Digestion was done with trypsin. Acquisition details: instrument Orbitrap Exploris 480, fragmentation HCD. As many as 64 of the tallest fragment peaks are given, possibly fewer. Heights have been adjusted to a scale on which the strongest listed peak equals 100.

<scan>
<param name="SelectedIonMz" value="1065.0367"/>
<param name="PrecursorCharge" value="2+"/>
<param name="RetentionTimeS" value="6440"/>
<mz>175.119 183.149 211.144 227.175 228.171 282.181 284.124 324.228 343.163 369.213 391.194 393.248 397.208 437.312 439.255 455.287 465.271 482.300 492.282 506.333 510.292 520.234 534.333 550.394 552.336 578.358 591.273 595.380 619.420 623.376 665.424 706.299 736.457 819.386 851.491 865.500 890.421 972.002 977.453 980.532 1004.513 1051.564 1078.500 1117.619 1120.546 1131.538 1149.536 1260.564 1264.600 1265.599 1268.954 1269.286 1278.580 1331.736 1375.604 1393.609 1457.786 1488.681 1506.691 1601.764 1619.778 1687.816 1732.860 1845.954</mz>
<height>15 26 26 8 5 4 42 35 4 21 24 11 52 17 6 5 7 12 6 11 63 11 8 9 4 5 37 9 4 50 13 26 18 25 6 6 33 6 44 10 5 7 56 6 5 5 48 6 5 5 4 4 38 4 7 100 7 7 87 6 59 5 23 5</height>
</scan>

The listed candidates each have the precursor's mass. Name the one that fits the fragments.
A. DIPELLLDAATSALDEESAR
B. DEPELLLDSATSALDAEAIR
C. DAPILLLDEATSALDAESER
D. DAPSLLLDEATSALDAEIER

Which one? C, DAPILLLDEATSALDAESER. Number of matched b and y ions: 10 for A, 1 for B, 25 for C and 4 for D.

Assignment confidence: 0.99
Peak assignments:
- 175.119: y1
- 183.149: internal PI-CO
- 211.144: internal PI
- 227.175: internal IL
- 282.181: internal API
- 284.124: b3
- 324.228: internal PIL
- 369.213: a4
- 391.194: y3
- 397.208: b4
- 437.312: internal PILL
- 455.287: internal LLLD
- 482.300: a5
- 492.282: b5-H2O
- 510.292: b5
- 520.234: y4
- 550.394: internal PILLL
- 591.273: y5
- 595.380: a6
- 623.376: b6
- 665.424: internal PILLLD
- 706.299: y6
- 736.457: b7
- 819.386: y7
- 851.491: b8
- 890.421: y8
- 972.002: y18++
- 977.453: y9
- 980.532: b9
- 1051.564: b10
- 1078.500: y10
- 1149.536: y11
- 1260.564: y12-H2O
- 1278.580: y12
- 1375.604: y13-H2O
- 1393.609: y13
- 1488.681: y14-H2O
- 1506.691: y14
- 1601.764: y15-H2O
- 1619.778: y15
- 1732.860: y16
- 1845.954: y17